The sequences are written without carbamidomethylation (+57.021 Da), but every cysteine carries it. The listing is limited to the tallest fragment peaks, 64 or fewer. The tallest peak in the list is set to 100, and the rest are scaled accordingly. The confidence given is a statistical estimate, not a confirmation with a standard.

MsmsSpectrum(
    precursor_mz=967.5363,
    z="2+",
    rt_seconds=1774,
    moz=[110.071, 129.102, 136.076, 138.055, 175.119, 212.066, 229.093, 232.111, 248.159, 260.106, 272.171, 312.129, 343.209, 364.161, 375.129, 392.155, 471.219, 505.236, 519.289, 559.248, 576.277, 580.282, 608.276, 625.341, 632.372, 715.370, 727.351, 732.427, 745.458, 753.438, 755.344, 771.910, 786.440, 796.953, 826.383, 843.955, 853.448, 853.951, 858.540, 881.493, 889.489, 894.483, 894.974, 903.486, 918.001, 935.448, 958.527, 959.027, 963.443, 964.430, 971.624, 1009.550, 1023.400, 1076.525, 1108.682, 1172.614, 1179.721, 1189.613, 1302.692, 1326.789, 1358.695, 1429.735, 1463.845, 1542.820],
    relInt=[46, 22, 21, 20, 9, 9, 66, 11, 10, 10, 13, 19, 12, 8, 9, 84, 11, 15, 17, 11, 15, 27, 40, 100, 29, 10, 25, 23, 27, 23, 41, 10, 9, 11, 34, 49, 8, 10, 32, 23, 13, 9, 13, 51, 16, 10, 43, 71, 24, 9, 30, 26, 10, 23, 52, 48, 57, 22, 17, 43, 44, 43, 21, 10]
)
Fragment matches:
- 110.071: immonium H
- 129.102: a2
- 248.159: y2
- 471.219: b5
- 519.289: y4
- 580.282: a6
- 608.276: b6
- 632.372: y5
- 727.351: a7
- 732.427: y12(2+)
- 745.458: y6
- 755.344: b7
- 786.440: b14(2+)
- 796.953: y13(2+)
- 826.383: b8
- 843.955: b15(2+)
- 858.540: y7
- 889.489: y15(2+)
- 894.483: b16(2+)
- 918.001: y16(2+)
- 935.448: a9
- 958.527: p-H2O(2+)
- 959.027: p-NH3(2+)
- 963.443: b9
- 971.624: y8
- 1076.525: b10
- 1108.682: y9
- 1179.721: y10
- 1189.613: b11
- 1302.692: b12
- 1326.789: y11
- 1463.845: y12
Sequences that fit:
1) VGGQEHFAHLLILRDTK (prob. 99%)
Formula: C87H140N26O24
Monoisotopic mass: 1933.0534 Da
Precursor error: +2.4 ppm
Explained intensity: 54%
Bond coverage: 15 of 16
From protein: Alpha-1-acid glycoprotein 1 (ORM1, P02763)
Residues: 110-126
Protein's organism: Homo sapiens
Measured neutral mass: 1933.058 Da

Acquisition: This sample is of Homo sapiens origin. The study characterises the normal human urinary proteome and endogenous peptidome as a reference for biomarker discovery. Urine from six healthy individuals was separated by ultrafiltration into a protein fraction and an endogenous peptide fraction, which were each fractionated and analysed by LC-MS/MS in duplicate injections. Recorded for this sample: material: urine; clinical group: healthy; extract: protein fraction (ultrafiltration retentate, digested); fraction: fraction 7-9; method: LC-MS/MS, Q Exactive. The fragmentation method was HCD.